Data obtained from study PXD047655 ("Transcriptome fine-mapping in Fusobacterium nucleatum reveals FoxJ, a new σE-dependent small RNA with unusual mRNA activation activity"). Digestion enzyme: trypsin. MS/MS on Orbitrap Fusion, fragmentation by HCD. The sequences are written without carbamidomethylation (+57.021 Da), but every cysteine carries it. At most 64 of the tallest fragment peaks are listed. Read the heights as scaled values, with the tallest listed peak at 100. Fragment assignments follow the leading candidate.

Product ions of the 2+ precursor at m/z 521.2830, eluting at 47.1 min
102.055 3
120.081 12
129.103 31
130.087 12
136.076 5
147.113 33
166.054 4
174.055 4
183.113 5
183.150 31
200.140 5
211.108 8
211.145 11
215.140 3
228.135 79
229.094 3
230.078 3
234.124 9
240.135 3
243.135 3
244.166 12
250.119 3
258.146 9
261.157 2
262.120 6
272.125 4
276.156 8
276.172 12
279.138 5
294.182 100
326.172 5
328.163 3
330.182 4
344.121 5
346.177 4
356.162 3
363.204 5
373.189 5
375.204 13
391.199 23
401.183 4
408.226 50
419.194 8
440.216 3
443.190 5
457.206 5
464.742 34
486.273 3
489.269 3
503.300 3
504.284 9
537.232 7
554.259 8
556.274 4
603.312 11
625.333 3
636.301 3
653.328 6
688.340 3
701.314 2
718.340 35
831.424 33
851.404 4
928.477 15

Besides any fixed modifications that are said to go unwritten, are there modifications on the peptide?
No modifications to list.

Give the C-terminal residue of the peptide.
Lysine, i.e. K.

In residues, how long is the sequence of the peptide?
Length: 9 residues.

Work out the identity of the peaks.
  147.113 y1
  276.156 y2
  489.269 y4
  603.312 y5
  718.340 y6
  831.424 y7
  928.477 y8
  464.742 y8 2+
  211.145 b2
  129.103 y1-H2O
  130.087 y1-NH3
  258.146 y2-H2O
  701.314 y6-NH3
  183.150 a2
  326.172 internal PLD
  328.163 internal NNV
  344.121 internal DNN
  440.216 internal PLDN
  443.190 internal DNNV
  457.206 internal LDNN
  554.259 internal PLDNN
  653.328 internal PLDNNV
  102.055 imm. E

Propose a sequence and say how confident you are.
IPLDNNVEK - 0.99